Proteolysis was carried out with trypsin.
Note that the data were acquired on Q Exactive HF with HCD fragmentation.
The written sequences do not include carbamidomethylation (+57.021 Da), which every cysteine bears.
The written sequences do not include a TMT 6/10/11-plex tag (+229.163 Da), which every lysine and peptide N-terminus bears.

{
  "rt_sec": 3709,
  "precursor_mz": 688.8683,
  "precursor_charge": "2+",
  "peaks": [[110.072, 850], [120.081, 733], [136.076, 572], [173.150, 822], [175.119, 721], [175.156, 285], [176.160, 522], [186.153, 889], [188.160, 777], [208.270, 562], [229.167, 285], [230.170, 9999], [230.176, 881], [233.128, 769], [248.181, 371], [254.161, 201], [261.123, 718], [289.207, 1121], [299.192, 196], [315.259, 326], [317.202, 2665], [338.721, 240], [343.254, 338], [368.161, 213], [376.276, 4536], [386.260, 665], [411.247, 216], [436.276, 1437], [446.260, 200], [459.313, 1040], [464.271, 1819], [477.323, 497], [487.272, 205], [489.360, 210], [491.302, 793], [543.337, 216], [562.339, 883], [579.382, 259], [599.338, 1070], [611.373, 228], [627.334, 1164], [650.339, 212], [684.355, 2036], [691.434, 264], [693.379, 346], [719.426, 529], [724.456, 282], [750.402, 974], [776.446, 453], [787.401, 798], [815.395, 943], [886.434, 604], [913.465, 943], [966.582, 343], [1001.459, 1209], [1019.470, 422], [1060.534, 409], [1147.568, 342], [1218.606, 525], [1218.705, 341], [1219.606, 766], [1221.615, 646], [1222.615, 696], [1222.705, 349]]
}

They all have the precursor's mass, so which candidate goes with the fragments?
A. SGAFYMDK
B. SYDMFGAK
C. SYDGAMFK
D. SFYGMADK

Option D, SFYGMADK.

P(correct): 99%
Fragment matches:
- imm. F, 120.081
- imm. Y, 136.076
- intact tag, 230.170
- a1, 289.207
- b1, 317.202
- internal-FYG, 368.161
- y1, 376.276
- a2, 436.276
- b2-H2O, 446.260
- b2, 464.271
- y2, 491.302
- y3, 562.339
- a3, 599.338
- b3, 627.334
- b4, 684.355
- y4, 693.379
- y5, 750.402
- a5, 787.401
- b5, 815.395
- b6, 886.434
- y6, 913.465
- b7, 1001.459
- y7, 1060.534